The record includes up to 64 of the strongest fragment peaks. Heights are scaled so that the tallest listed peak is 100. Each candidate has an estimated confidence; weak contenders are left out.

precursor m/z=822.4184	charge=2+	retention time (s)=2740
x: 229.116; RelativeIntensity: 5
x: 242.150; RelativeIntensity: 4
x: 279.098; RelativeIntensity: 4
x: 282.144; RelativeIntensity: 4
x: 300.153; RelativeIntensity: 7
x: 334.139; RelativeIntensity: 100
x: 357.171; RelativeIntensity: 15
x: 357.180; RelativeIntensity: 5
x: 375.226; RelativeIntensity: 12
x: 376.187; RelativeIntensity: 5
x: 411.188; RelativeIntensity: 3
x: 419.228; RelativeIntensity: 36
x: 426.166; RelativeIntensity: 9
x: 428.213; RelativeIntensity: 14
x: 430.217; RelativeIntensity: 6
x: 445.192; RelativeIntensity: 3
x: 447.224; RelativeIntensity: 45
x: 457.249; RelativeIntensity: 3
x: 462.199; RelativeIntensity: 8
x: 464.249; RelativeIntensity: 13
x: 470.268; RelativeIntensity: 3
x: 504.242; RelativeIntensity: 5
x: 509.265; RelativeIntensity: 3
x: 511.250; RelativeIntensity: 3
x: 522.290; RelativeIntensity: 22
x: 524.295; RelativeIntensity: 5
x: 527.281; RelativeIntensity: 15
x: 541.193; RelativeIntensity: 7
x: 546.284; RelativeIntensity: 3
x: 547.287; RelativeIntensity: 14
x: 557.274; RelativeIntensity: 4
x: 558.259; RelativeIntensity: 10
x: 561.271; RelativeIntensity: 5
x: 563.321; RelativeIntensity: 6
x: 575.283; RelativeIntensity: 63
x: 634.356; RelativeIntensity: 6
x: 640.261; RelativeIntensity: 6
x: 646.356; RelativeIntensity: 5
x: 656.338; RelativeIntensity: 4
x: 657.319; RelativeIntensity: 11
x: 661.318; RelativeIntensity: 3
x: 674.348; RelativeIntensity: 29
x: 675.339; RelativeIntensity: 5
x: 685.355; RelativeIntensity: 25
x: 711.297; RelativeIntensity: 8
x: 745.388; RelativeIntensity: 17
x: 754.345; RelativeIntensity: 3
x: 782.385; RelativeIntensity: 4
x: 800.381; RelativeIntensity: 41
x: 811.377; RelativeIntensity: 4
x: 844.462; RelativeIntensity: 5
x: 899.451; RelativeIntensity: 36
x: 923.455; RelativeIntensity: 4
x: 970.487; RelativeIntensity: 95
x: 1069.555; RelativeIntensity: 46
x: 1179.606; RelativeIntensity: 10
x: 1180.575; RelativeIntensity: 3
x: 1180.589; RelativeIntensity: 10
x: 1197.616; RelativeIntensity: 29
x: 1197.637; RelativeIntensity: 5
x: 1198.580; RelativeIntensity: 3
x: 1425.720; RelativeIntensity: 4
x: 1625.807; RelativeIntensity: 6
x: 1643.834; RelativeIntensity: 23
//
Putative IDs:
  FADLQVAVDYFDIK (0.99)
Mass error: -1.2 ppm
Explained intensity: 82%
Precursor neutral mass: 1642.822 Da
Order taken from the database: F1-A2, D12-K14
Fragment matches: {"internal DL": 229.116, "internal LQ": 242.150, "internal DY": 279.098, "internal ADL": 300.153, "b3": 334.139, "y3": 375.226, "internal FDI": 376.187, "a4": 419.228, "internal DYF": 426.166, "internal ADLQ": 428.213, "b4": 447.224, "y4": 522.290, "internal DYFD": 541.193, "a5": 547.287, "b5-H2O": 557.274, "b5-NH3": 558.259, "b5": 575.283, "a6": 646.356, "b6-H2O": 656.338, "b6-NH3": 657.319, "b6": 674.348, "y5": 685.355, "b7": 745.388, "y6": 800.381, "b8": 844.462, "y7": 899.451, "y8": 970.487, "y9": 1069.555, "y10-H2O": 1179.606, "y10-NH3": 1180.589, "y10": 1197.616, "y12": 1425.720, "precursor": 1643.834}

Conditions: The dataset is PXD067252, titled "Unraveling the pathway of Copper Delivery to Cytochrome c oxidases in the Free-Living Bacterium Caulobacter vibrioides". Source species: Caulobacter vibrioides NA1000. Sample details: strain: NA1000; material: whole cells. Digestion protease: trypsin. The measurements were made on timsTOF Pro.